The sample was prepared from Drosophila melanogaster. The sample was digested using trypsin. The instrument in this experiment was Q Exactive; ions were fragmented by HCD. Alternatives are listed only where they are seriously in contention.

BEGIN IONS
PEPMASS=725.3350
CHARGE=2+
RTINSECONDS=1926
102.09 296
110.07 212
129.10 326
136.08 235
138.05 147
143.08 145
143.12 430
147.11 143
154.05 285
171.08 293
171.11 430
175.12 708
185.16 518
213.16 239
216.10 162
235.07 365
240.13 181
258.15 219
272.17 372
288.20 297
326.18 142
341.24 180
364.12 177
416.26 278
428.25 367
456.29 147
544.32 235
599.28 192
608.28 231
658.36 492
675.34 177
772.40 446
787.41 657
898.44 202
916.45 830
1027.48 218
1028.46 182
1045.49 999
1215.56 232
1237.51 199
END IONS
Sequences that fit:
1) VASM(ox)EEENQQLR | very high, 99%
PTMs: oxidation on M4
Theoretical neutral mass: 1448.6566 Da
Precursor mass error: -0.8 ppm
Protein: Protein spindle-F (spn-F, Q9V9Y9)
Taxon: Drosophila melanogaster
Observed mass: 1448.655 Da
Assigned peaks: [(143.12, "a2"), (171.11, "b2"), (175.12, "y1"), (235.07, "internal SM(ox)"), (240.13, "b3-H2O"), (258.15, "b3"), (288.20, "y2"), (364.12, "internal SM(ox)E"), (416.26, "y3"), (544.32, "y4"), (658.36, "y5"), (787.41, "y6"), (898.44, "y7-H2O"), (916.45, "y7"), (1027.48, "y8-H2O"), (1028.46, "y8-NH3"), (1045.49, "y8"), (1215.56, "y10-CH4SO")]